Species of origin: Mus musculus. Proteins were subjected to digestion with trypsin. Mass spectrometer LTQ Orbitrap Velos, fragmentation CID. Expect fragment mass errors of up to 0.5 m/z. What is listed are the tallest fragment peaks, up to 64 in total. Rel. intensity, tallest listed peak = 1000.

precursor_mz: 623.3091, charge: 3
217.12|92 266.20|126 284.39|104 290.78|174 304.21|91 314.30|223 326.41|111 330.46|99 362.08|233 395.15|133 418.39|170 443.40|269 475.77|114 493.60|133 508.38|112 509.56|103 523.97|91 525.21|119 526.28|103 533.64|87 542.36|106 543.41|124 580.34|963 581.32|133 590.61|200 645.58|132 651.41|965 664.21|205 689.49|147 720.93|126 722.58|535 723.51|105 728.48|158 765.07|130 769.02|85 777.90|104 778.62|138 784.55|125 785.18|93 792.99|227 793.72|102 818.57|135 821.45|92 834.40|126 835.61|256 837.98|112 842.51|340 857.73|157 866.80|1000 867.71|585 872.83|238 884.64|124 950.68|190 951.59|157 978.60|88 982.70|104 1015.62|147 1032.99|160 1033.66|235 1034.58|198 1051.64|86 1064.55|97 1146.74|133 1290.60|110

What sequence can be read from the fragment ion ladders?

The precursor's neutral mass is 1866.905 Da, given m/z 623.3091 and charge 3+.

y series, read from the C-terminus, starting from water plus a proton (19.018):
y 314.30: +295.28 = an open gap
y 443.40: +129.10 = E
y 580.34: +136.94 = H
y 651.41: +71.07 = A
y 722.58: +71.17 = A
y 835.61: +113.03 = L/I
y 950.68: +115.07 = D
y 1051.64: +100.96 = T
Between the last y ion and the whole peptide (MH+): 816.27 = an open gap

We read the b series from the N-terminus, starting from a proton (1.007):
b2 284.39: +283.38 = possibly P + W (order not shown)
b4 542.36: +257.97 = perhaps E + E
b5 689.49: +147.13 = F
b 1033.66: +344.17 = an open gap
b 1146.74: +113.08 = L/I

b 689.49 plus y 1051.64 differs from the neutral mass plus two protons by 127.79 = K/Q

The steps fix [gap 283.38][gap 257.97]F(K/Q)TDLAAHE[gap 295.28], where a mass stands for residues that they leave open. I and L are not distinguished.

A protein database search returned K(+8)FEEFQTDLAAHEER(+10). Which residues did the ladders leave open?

Gap 283.38 -> K(+8)F (283.178)
Gap 257.97 -> EE (258.085)
Gap 295.28 -> ER(+10) (295.152)
The peptide's calculated mass is 1866.887 Da.

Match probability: 99%
Fragment annotation: 284.39 = b2, 290.78 = y4^2+, 314.30 = y2, 326.41 = y5^2+, 418.39 = y7^2+, 443.40 = y3, 508.38 = b8-H2O^2+, 542.36 = b4, 580.34 = y4, 581.32 = y4 M+1, 590.61 = y10^2+, 651.41 = y5, 664.21 = y11^2+, 689.49 = b5, 722.58 = y6, 723.51 = y6 M+1, 728.48 = y12^2+, 769.02 = b13-H2O^2+, 792.99 = y13^2+, 818.57 = y7-NH3, 835.61 = y7, 842.51 = b14^2+, 866.80 = y14^2+, 950.68 = y8, 1015.62 = b8-H2O, 1033.66 = b8, 1051.64 = y9, 1146.74 = b9